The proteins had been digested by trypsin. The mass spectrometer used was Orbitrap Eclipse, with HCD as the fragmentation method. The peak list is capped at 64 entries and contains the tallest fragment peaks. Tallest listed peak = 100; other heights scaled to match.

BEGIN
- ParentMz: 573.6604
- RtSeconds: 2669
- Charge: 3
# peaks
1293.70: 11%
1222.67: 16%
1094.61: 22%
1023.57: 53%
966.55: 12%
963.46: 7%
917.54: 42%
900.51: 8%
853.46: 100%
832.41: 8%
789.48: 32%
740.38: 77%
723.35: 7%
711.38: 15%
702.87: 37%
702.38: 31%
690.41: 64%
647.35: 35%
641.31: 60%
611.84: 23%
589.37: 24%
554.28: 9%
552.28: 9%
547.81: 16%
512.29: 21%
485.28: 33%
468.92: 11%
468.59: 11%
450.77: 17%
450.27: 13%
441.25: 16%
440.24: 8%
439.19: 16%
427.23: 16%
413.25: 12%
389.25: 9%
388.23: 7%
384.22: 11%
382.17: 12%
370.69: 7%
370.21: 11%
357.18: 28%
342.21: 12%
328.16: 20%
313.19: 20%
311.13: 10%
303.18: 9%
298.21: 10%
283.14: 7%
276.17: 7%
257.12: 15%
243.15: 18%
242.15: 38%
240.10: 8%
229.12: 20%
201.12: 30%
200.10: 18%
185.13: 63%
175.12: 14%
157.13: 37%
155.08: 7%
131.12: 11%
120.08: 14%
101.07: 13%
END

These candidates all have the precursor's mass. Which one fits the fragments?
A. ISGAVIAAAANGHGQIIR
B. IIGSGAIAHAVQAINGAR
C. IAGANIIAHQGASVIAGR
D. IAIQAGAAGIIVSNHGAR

IAIQAGAAGIIVSNHGAR, option D. Matched ions (b and y): 2 for A, 2 for B, 6 for C and 21 for D.

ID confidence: 0.99
Ions assigned:
imm Q 101.07
a2 157.13
y1 175.12
b2 185.13
int(QA) 200.10
int(IQ) 242.15
int(QAG) 257.12
b3 298.21
y3 303.18
int(AIQ) 313.19
int(QAGA) 328.16
int(IQAG) 370.21
y7++ 370.69
int(AIQA) 384.22
y8++ 427.23
y4 440.24
y10++ 512.29
y11++ 547.81
y5 554.28
y13++ 611.84
y6 641.31
y14++ 647.35
y15-H2O++ 702.38
y15-NH3++ 702.87
y15++ 711.38
y7-NH3 723.35
y7 740.38
y8 853.46
y9 966.55
y10 1023.57
y11 1094.61
y13 1222.67
y14 1293.70
Likely co-fragmented peptide: VEQVTSLLTR [z=2] - b2 229.12, y2 276.17, b3 357.18, y3 389.25, y5 589.37, y6 690.41, y7 789.48, y8 917.54